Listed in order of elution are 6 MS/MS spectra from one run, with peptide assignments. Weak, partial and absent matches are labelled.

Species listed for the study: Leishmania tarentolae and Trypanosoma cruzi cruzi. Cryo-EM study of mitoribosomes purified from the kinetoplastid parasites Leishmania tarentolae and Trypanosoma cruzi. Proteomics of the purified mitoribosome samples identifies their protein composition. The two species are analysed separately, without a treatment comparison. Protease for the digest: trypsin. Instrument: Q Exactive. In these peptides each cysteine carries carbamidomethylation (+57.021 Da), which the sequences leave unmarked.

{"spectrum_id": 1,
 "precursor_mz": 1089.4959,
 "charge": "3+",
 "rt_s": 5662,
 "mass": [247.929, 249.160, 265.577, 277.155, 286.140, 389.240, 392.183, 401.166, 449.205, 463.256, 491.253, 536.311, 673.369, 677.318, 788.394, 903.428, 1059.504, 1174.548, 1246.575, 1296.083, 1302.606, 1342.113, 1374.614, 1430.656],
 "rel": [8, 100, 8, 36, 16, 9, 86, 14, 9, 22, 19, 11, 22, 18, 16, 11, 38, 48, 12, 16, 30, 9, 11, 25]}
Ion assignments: y3 +LEK at 389.240; y4 +F at 536.311; y5 +H at 673.369; y6 +D at 788.394; y7 +D at 903.428; y9 +GV at 1059.504; y10 +N[+0.9840] at 1174.548; y12 +GA at 1302.606; y14 +GA at 1430.656; b2 +YI at 277.155; b3 +D at 392.183; b4 +V at 491.253; b6 +AD at 677.318; a2 at 249.160; a4 at 463.256; internal DVA at 286.140; internal DVAD at 401.166
Putative peptide: YIDVADPNNEKASSSSSAGAGAN[+0.9840]GVDDHFLEK, good
Formula: C137H208N38O55; Calculated mass: 3265.4647 Da; Intensity explained: 88%; Cleavages seen: 13 of 31; Species: Leishmania tarentolae

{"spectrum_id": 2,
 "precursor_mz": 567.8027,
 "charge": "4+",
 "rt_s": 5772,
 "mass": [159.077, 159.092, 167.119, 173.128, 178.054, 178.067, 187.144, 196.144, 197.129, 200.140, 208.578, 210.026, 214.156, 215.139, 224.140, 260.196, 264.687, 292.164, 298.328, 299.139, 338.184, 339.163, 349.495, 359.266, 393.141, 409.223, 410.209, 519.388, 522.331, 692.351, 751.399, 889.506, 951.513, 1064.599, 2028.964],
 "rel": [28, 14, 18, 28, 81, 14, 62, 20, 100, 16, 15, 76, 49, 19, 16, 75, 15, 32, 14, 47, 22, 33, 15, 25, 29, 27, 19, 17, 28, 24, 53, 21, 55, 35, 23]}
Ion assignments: y2 +IK at 260.196; y3 +V at 359.266; y4 +Y at 522.331; y6 +ND at 751.399; y8 +TV at 951.513; y9 +I at 1064.599; b2-H2O at 224.140; b3-H2O at 338.184; b3-NH3 at 339.163; b4-H2O at 409.223; b4-NH3 at 410.209; a2 at 214.156; internal NDY at 393.141
Putative peptide: QLNAKGN[+0.9840]GEYKITVNDYVIK, good
Formula: C101H162N26O33; Calculated mass: 2267.1798 Da; Intensity explained: 40%; Cleavages seen: 6 of 19; Species: Leishmania tarentolae

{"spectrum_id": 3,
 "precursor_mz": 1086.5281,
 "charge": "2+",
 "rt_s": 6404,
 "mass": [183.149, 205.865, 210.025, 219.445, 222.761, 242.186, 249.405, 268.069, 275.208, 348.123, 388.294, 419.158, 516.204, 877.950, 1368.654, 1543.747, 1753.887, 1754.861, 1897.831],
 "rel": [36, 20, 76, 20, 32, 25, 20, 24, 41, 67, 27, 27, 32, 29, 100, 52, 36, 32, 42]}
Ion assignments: y2 +KK at 275.208; y3 +L at 388.294; y13 at 1543.747; y15 +PL at 1753.887; b3 +TDM at 348.123; b4 +A at 419.158; b5 +P at 516.204; b17 at 1897.831; internal LK at 242.186
Putative peptide: TDMAPLPTEAVYDTEQLKK, carrying a sodium ion in place of a proton (+21.982 Da) at an undetermined site, tentative

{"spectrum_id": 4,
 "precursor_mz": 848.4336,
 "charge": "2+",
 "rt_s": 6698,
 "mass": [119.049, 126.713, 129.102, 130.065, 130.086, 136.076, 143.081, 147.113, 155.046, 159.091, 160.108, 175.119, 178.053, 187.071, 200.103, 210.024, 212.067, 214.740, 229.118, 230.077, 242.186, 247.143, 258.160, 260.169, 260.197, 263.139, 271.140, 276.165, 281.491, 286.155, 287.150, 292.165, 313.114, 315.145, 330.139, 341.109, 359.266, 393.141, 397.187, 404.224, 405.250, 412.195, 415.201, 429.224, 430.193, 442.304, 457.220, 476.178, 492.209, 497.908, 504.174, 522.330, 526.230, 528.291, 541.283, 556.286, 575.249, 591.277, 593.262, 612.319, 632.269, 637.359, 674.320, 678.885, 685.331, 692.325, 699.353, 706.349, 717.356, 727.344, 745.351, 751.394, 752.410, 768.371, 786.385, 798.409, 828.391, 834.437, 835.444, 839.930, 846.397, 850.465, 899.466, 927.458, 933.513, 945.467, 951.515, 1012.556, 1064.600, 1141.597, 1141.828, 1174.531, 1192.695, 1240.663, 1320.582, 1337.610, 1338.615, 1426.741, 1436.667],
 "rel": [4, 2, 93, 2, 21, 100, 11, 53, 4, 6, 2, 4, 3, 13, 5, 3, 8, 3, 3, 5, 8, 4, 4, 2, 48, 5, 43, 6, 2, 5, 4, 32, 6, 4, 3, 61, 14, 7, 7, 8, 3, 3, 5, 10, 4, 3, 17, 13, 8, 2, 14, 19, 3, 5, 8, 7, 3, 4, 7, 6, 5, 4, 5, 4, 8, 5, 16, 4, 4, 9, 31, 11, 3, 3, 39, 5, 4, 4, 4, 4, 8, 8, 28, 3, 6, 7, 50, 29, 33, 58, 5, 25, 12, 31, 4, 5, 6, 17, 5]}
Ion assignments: y1 +K at 147.113; y2 +I at 260.197; y3 +V at 359.266; y4 +Y at 522.330; y5 +D at 637.359; y6 +N at 751.394; y7 +V at 850.465; y8 +T at 951.515; y9 +I at 1064.600; y10 +K at 1192.695; b2 +GN[-17.0265] at 155.046; b3 +G at 212.067; b4 +E at 341.109; b5 +Y at 504.174; b6 +K at 632.269; b7 +I at 745.351; b8 +T at 846.397; b9 +V at 945.467; b11 +ND at 1174.531; b12 +Y at 1337.610; b13 +V at 1436.667; y1-H2O at 129.102; y1-NH3 at 130.086; y2-H2O at 242.186; y8-H2O at 933.513; b7-H2O at 727.344; b8-H2O at 828.391; b9-H2O at 927.458; b12-NH3 at 1320.582; a4 at 313.114; a5 at 476.178; a7 at 717.356; precursor-NH3^2 at 839.930; internal GE at 187.071; internal ND at 230.077; internal YV at 263.139; internal YK at 292.165; internal NDY at 393.141; internal YKI at 405.250; internal TVND at 430.193; internal KITV at 442.304; internal VNDY at 492.209; immonium Y at 136.076; b12 M+1 at 1338.615
Putative peptide: GN[-17.0265]GEYKITVNDYVIK, fair

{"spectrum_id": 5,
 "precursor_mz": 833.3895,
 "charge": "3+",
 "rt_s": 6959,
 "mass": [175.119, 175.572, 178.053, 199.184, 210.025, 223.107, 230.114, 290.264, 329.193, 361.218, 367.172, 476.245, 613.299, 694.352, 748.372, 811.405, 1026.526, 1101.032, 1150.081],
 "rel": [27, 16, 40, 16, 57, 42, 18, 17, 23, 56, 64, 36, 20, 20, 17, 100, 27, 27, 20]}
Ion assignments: y1 +R at 175.119; y3 +SV at 361.218; y4 +N[+0.9840] at 476.245; y5 +H at 613.299; y7 +PT at 811.405; b2 +TQ at 230.114; b3 +H at 367.172; b6 +VLD at 694.352
Putative peptide: TQHVLDWMNYDGNLPTHN[+0.9840]SVR, good
Formula: C108H160N32O35S; Calculated mass: 2497.1445 Da; Intensity explained: 53%; Cleavages seen: 8 of 20; Species: Leishmania tarentolae

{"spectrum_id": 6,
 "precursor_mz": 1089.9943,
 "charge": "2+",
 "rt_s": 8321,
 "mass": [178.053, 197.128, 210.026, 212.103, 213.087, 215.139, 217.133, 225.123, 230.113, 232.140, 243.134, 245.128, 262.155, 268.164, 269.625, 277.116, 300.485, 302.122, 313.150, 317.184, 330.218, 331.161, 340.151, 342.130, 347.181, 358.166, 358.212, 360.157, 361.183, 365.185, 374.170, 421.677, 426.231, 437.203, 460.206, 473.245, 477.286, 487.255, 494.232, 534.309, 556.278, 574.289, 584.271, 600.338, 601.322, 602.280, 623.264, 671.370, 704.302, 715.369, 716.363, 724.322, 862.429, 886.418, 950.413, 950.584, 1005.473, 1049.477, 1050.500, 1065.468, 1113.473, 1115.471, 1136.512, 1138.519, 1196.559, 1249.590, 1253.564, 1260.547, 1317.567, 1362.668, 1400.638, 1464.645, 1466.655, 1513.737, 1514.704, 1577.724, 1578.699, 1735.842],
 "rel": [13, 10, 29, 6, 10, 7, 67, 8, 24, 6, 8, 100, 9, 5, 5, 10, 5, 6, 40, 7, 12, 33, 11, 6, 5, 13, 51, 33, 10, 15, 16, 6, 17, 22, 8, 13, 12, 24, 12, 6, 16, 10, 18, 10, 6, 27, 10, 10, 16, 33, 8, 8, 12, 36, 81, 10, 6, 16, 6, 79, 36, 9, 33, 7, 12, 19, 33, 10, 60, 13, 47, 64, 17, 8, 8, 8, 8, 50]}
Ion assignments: y3 +M[+15.9949]AK at 365.185; y4 +E at 494.232; y5 +E at 623.264; y6 +T at 724.322; y8 +PE at 950.413; y9 +Y at 1113.473; y10 +F at 1260.547; y11 +G at 1317.567; y12 +F at 1464.645; y13 +I at 1577.724; b2 +EL at 243.134; b3 +D at 358.166; b5 +PF at 602.280; b6 +I at 715.369; b7 +F at 862.429; y8-CH4SO at 886.418; y9-CH4SO at 1049.477; y11-CH4SO at 1253.564; y12-CH4SO at 1400.638; b2-H2O at 225.123; b3-H2O at 340.151; b4-H2O at 437.203; b5-H2O at 584.271; a2 at 215.139; a5 at 574.289; internal PFI at 358.212; internal DPF at 360.157
Putative peptide: ELDPFIFGFYPETEEM[+15.9949]AK, good
Formula: C102H143N19O32S; Calculated mass: 2177.9867 Da; Intensity explained: 44%; Cleavages seen: 12 of 17; Species: Leishmania tarentolae